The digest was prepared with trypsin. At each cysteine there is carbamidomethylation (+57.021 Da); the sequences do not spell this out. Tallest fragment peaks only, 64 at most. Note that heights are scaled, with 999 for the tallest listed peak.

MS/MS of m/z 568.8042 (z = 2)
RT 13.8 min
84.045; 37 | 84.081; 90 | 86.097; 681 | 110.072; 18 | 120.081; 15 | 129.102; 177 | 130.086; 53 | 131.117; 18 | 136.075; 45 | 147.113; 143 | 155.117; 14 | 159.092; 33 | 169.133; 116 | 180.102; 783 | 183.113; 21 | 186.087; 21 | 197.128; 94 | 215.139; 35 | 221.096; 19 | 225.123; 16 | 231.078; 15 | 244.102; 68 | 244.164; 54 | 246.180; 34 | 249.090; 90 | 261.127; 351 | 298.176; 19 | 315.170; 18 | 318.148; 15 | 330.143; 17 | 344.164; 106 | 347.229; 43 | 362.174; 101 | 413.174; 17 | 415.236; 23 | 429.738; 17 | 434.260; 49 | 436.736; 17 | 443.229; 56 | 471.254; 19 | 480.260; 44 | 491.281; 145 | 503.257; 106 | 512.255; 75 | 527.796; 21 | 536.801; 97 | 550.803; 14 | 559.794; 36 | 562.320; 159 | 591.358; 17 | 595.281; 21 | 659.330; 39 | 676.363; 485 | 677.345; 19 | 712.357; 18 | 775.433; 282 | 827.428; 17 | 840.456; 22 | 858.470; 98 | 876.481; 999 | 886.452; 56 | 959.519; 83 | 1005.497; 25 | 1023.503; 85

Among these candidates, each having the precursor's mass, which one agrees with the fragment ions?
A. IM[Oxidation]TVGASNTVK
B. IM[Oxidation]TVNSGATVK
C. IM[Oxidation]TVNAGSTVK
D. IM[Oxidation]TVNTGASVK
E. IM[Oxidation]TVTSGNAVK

C, sequence IM[Oxidation]TVNAGSTVK.

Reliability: very high, 99%
Matched peaks: 84.081 imm. K-NH3, 86.097 imm. L/I, 129.102 y1-H2O, 130.086 y1-NH3, 147.113 y1, 186.087 NA internal, 197.128 b2-CH4SO, 221.096 M[Oxidation]T-CO internal, 231.078 M[Oxidation]T-H2O internal, 246.180 y2, 249.090 M[Oxidation]T internal, 261.127 b2, 298.176 b3-CH4SO, 330.143 NAGS internal, 344.164 b3-H2O, 347.229 y3, 362.174 b3, 429.738 y9-H2O++, 434.260 y4, 443.229 b4-H2O, 480.260 y10-CH4SO++, 491.281 y5, 503.257 y10-H2O++, 512.255 y10++, 536.801 precursor-CH4SO++, 559.794 precursor-H2O++, 562.320 y6, 659.330 y7-NH3, 676.363 y7, 775.433 y8, 827.428 b9-CH4SO, 858.470 y9-H2O, 876.481 y9, 959.519 y10-CH4SO, 1005.497 y10-H2O, 1023.503 y10